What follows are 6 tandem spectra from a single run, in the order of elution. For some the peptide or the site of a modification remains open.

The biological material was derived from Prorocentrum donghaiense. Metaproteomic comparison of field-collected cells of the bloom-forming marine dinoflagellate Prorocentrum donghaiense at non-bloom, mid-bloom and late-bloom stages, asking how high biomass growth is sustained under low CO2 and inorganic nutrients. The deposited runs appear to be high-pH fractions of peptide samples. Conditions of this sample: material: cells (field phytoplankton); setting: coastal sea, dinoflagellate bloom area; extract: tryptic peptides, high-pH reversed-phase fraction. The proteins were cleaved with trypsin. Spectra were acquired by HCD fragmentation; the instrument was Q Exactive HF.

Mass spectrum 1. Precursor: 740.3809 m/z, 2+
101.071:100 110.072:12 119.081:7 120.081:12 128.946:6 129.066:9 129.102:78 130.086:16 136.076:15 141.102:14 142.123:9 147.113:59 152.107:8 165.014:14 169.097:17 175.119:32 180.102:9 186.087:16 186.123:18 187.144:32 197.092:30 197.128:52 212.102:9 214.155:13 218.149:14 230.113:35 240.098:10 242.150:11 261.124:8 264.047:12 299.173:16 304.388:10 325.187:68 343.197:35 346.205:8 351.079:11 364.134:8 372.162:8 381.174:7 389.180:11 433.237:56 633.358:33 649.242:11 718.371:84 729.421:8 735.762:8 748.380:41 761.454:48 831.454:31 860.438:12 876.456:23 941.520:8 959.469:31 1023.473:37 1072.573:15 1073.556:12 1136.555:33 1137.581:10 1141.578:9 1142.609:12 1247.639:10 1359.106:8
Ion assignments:
147.113: y1
218.149: y2
433.237: y5
633.358: y7
748.380: y8
1023.473: y10
1136.555: y11
343.197: b3
129.102: y1-18
130.086: y1-17
197.128: b2-18
325.187: b3-18
187.144: a2
212.102: int. GTA-18
230.113: int. GTA
101.071: immonium Q
Candidate: LTQLM(ox)QDSLGGTAK at M+1 (99%)

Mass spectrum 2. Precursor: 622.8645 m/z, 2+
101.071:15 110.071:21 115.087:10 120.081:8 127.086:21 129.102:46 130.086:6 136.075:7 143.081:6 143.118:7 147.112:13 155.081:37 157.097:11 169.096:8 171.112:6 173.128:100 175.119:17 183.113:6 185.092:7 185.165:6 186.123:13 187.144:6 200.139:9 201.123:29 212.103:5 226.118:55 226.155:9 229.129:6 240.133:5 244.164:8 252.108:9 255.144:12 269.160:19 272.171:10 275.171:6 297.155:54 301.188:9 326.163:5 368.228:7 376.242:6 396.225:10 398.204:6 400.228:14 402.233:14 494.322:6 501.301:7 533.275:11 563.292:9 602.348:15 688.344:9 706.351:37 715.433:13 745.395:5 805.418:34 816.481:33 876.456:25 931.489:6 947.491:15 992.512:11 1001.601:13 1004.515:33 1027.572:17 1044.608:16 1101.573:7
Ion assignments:
147.112: y1
244.164: y2
301.188: y3
402.233: y4
501.301: y5
602.348: y6
715.433: y7
816.481: y8
1044.608: y10
201.123: b2
129.102: y1-18
130.086: y1-17
226.155: y2-18
400.228: y8-17^2+
1027.572: y10-17
183.113: b2-18
240.133: b3-18
173.128: a2
Candidate: TVGK(carb)TITVTGPK (90%)

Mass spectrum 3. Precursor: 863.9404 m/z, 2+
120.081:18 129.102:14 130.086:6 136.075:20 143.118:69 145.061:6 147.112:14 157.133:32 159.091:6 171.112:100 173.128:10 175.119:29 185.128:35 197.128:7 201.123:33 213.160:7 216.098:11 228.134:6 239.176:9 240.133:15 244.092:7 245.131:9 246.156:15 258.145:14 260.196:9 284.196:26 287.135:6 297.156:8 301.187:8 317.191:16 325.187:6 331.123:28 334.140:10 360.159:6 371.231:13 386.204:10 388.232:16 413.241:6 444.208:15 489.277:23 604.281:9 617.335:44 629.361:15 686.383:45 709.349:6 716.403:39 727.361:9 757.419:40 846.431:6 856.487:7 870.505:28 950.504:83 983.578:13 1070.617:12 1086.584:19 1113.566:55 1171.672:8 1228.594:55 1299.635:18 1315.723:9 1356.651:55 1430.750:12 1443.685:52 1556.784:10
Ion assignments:
175.119: y1
246.156: y2
317.191: y3
388.232: y4
489.277: y5
617.335: y6
171.112: b2
284.196: b3
371.231: b4
143.118: a2
216.098: int. SGA
240.133: int. LSG-18
244.092: int. GAD
258.145: int. LSG
331.123: int. SGAD
136.075: immonium Y
Candidate: AVLSGADYSLMQTAAAR at M+2 (99%)

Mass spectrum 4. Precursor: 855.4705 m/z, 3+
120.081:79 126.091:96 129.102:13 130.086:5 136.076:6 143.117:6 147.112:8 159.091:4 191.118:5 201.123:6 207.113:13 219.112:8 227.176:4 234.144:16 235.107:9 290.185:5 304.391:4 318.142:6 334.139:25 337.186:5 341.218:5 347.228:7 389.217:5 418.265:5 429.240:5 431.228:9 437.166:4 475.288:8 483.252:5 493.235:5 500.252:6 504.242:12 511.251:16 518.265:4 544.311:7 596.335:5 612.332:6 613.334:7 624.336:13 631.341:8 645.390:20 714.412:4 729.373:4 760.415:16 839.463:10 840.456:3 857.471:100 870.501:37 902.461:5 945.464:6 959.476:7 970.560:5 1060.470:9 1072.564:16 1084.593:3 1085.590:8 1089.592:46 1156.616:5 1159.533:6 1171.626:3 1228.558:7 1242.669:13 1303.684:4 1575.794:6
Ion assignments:
147.112: y1
234.144: y2
347.228: y3
418.265: y4
475.288: y5
645.390: y7
760.415: y8
857.471: y9
429.240: y9^2+
1085.590: y11
1156.616: y12
1303.684: y13
129.102: y1-18
130.086: y1-17
201.123: y4-17^2+
839.463: y9-18
191.118: int. FA-28
219.112: int. FA
389.217: int. IQF
511.251: int. PN(deam)GLGA
120.081: immonium F
136.076: immonium Y
Candidate: LPGFLSPSYGIQFAEVPN(deam)GLGALSK at M+1 (85%) or anything else (15%)

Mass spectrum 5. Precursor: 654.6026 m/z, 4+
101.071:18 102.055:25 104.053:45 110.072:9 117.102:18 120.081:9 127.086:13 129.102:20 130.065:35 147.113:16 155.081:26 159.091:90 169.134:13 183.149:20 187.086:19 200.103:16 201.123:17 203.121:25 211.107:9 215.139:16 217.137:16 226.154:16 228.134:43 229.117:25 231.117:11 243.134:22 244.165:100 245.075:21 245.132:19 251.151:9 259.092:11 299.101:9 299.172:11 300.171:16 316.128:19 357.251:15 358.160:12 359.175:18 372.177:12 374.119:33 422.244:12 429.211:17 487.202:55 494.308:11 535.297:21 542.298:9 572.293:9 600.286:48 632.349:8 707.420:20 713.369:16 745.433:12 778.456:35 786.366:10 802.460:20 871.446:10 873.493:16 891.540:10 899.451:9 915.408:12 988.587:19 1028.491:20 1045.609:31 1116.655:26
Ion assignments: -
Candidate: no confident match

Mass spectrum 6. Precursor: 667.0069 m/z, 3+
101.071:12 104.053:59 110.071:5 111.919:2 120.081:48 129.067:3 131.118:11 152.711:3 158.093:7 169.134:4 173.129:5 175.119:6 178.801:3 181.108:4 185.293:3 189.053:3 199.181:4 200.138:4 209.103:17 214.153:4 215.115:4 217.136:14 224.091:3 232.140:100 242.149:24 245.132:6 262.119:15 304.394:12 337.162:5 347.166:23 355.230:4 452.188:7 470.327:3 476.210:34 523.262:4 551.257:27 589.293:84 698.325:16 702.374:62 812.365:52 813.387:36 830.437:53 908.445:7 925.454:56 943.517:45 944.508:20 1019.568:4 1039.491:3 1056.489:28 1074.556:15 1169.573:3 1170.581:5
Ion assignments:
175.119: y1
232.140: y2
347.166: y3
476.210: y4
589.293: y5
702.374: y6
830.437: y7
943.517: y8
1074.556: y9
209.103: b2
337.162: b3
452.188: b4
551.257: b5
698.325: b6
812.365: b7
925.454: b8
1056.489: b9
1169.573: b10
158.093: y1-17
215.115: y2-17
181.108: a2
523.262: a5
214.153: int. LQ-28
217.136: int. LM-28
242.149: int. LQ
245.132: int. LM
262.119: int. FN
101.071: immonium Q
104.053: immonium M
110.071: immonium H
120.081: immonium F
Candidate: AHQDVFNLMLQILEDGR (75%) or anything else (25%)